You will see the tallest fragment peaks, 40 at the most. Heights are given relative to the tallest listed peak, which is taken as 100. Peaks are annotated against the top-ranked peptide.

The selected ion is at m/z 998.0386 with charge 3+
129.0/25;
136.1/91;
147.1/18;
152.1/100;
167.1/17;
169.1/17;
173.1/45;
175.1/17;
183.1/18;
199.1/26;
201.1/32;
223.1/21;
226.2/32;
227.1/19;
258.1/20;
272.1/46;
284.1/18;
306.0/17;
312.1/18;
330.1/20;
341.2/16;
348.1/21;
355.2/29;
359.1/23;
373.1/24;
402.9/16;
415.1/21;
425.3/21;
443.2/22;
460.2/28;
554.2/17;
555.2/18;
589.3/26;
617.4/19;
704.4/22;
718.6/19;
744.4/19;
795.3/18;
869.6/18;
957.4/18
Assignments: no ion series assigned
Sequence: unassigned

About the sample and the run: The sample is from Mus musculus. The peptides were measured on Orbitrap Fusion Lumos. Fragments were measured at unit resolution, so match them within 0.5 m/z.